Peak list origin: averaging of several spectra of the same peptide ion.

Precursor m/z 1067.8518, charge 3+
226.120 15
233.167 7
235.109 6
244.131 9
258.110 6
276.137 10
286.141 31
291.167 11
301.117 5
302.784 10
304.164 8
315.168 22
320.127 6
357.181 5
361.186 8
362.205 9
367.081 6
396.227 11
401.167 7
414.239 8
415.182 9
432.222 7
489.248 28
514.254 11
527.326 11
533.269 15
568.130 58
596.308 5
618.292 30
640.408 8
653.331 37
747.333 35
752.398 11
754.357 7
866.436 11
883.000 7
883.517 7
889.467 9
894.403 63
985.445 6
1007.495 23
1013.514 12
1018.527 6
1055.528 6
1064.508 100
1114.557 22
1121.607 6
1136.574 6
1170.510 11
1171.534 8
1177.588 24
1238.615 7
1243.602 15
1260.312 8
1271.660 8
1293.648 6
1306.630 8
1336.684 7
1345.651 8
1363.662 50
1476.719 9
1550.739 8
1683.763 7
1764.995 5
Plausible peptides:
  EGKEMILSYLNQGDFIGELGLFEEGQER	90%
Matched intensity: 46% | Bonds covered: 13 of 27 | Protein: DNA-binding transcriptional dual regulator CRP (crp, P0ACJ8)
Identified fragments:
226.120 15 none
233.167 7 none
235.109 6 none
244.131 9 none
258.110 6 internal-QE
276.137 10 none
286.141 31 none
291.167 11 none
301.117 5 internal-QGD
302.784 10 none
304.164 8 y2
315.168 22 b3
320.127 6 internal-GDF
357.181 5 internal-GELG
361.186 8 none
362.205 9 none
367.081 6 none
396.227 11 none
401.167 7 none
414.239 8 none
415.182 9 none
432.222 7 y3
489.248 28 y4
514.254 11 none
527.326 11 none
533.269 15 none
568.130 58 none
596.308 5 none
618.292 30 y5
640.408 8 none
653.331 37 none
747.333 35 y6
752.398 11 none
754.357 7 none
866.436 11 none
883.000 7 none
883.517 7 none
889.467 9 none
894.403 63 y7
985.445 6 none
1007.495 23 y8
1013.514 12 none
1018.527 6 none
1055.528 6 none
1064.508 100 y9
1114.557 22 none
1121.607 6 none
1136.574 6 none
1170.510 11 none
1171.534 8 none
1177.588 24 y10
1238.615 7 none
1243.602 15 none
1260.312 8 none
1271.660 8 none
1293.648 6 none
1306.630 8 y11
1336.684 7 none
1345.651 8 y12-H2O
1363.662 50 y12
1476.719 9 y13
1550.739 8 none
1683.763 7 none
1764.995 5 none

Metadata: Source species: Escherichia coli. Dissociation method: HCD.